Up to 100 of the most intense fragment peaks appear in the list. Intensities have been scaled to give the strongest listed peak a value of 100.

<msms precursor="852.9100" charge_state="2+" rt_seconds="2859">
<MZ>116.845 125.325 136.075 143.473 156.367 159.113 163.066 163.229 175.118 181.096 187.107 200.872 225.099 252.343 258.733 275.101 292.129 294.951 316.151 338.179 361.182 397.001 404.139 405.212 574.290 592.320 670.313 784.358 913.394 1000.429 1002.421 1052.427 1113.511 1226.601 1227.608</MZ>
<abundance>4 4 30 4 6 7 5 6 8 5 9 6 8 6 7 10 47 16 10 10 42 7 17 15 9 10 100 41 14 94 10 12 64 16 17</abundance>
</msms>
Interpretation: SVYQLLSENPPDGER with an M+1 precursor (80%); else SVYQ[+0.9840]LLSENPPDGER (10%)
The 1 Da shift has two readings: isotope or deamidation.
Precursor neutral mass: 1703.805 Da (M+1 peak)
Peak labels, assuming the first:
immonium Y: 136.075
a2: 159.113
y1: 175.118
b2: 187.107
int YQ: 292.129
y3: 361.182
int YQL: 405.212
b5-17: 574.290
y6: 670.313
y7: 784.358
y8: 913.394
y9: 1000.429
y10: 1113.511
y11: 1226.601
y11 13C: 1227.608

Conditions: Organism of origin: Homo sapiens. Peptides were generated by digestion with trypsin. Fragment ions were generated by HCD.